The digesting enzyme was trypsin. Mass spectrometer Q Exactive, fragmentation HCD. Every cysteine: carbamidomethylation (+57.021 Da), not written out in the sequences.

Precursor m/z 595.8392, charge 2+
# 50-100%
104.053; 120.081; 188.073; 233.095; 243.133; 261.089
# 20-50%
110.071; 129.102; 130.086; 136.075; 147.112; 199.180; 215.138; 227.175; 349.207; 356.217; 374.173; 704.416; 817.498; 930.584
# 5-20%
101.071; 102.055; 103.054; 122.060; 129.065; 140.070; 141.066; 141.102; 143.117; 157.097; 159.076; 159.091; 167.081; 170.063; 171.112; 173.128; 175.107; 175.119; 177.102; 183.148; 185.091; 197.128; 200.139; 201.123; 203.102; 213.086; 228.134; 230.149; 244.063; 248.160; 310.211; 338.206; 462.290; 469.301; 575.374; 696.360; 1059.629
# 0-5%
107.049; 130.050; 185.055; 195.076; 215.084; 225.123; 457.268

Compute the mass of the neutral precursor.
From (m/z − 1.00728) × 2 we get 1189.664 Da.

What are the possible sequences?
MELLEIITTK
Confidence: 99%

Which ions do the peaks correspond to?
* 261.089 = b2
* 233.095 = a2
* 104.053 = immonium M
* 243.133 = int EL
* 930.584 = y8
* 215.138 = int IT
* 199.180 = int LL-CO
* 356.217 = int ELL
* 817.498 = y7
* 704.416 = y6
* 349.207 = y3
* 129.102 = y1-H2O
* 147.112 = y1
* 374.173 = b3
* 227.175 = int LL
* 130.086 = y1-NH3
* 197.128 = int IT-H2O
* 248.160 = y2
* 575.374 = y5
* 462.290 = y4
* 1059.629 = y9
* 185.091 = int TT-H2O
* 230.149 = y2-H2O
* 102.055 = immonium E
* 175.107 = int TT-CO
* 338.206 = int ELL-H2O
* 469.301 = int LLEI
* 203.102 = int TT
* 457.268 = int EIIT
* 225.123 = int EL-H2O

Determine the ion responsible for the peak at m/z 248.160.
The signal at m/z 248.160 is annotated y2: the last 2 residues (TK), charge 1+.